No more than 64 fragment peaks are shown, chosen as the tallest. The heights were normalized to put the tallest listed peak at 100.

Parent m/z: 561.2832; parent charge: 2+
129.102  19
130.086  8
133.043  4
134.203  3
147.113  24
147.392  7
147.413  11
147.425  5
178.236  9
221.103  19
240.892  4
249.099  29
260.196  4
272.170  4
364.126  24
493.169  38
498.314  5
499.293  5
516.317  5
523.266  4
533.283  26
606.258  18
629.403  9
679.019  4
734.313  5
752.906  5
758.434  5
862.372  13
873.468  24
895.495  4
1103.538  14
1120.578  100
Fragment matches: 147.113 y(1) +K, 260.196 y(2) +L, 516.317 y(4) +QQ, 629.403 y(5) +I, 758.434 y(6) +E, 873.468 y(7) +D, 249.099 b(2) +(pyro)-QH, 364.126 b(3) +D, 493.169 b(4) +E, 606.258 b(5) +I, 734.313 b(6) +Q, 862.372 b(7) +Q, 129.102 y(1)-H2O, 130.086 y(1)-NH3, 499.293 y(4)-NH3, 221.103 a(2)
Likeliest peptide: (pyro)-QHDEIQQLK (prob. 0.99)
Modifications: cyclisation to pyroglutamate on the N-terminus
Intensity explained: 54%
Bond coverage: 7 of 8
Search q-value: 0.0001
Source protein: Protein phosphatase 1 regulatory subunit 21 (LOC113498665, A0A7E5W1R5)
Taxon: Trichoplusia ni
Precursor neutral mass: 1120.552 Da
Order taken from the database: Q1-H2

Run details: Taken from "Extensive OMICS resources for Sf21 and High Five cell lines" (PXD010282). The study's record names Spodoptera frugiperda and Trichoplusia ni. Conditions of this sample: strain: High Five; material: cells; extract: tryptic peptides, high pH reversed-phase prefractionated; method: MaxQuant Andromeda peak list, HCD FTMS. Digest: trypsin. Peaks come from MaxQuant's processed lists, in which most multiply charged fragments are given as 1+.